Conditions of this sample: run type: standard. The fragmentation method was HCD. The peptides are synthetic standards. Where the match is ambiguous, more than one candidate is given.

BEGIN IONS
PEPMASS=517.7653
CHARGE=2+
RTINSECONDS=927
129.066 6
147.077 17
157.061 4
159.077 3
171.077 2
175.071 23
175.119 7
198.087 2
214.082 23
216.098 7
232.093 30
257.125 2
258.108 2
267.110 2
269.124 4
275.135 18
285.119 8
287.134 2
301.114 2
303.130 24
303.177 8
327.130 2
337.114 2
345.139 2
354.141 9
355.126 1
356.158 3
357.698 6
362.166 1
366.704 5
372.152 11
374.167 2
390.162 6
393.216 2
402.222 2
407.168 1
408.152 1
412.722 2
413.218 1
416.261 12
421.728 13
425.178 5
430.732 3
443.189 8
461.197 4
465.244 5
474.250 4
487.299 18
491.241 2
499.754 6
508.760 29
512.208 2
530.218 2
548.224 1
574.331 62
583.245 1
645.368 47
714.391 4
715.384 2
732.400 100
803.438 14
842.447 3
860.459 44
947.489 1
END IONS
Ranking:
  SSGASASALQR (99%)
Modifications: none
Molecular formula: C40H71N15O17
Calculated mass: 1033.5152 Da
Share of listed intensity explained: 91%
Neutral mass: 1033.516 Da
Order taken from the database: none
Identified fragments: y1 = 175.119 | y2 = 303.177 | y3 = 416.261 | y4 = 487.299 | y5 = 574.331 | y6 = 645.368 | y7 = 732.400 | y7(2+) = 366.704 | y8 = 803.438 | y8(2+) = 402.222 | y9 = 860.459 | y9(2+) = 430.732 | y10 = 947.489 | y10(2+) = 474.250 | b2 = 175.071 | b3 = 232.093 | b4 = 303.130 | b5 = 390.162 | b6 = 461.197 | y7-H2O = 714.391 | y7-H2O(2+) = 357.698 | y8-H2O(2+) = 393.216 | y9-H2O = 842.447 | y9-H2O(2+) = 421.728 | y10-H2O(2+) = 465.244 | b2-H2O = 157.061 | b3-H2O = 214.082 | b4-H2O = 285.119 | b5-H2O = 372.152 | b6-H2O = 443.189 | b7-H2O = 530.218 | a2 = 147.077 | a4 = 275.135 | a5 = 362.166 | parent-H2O(2+) = 508.760 | internal GA = 129.066 | internal AS = 159.077 | internal SGA-H2O = 198.087 | internal SGA = 216.098 | internal GASA = 287.134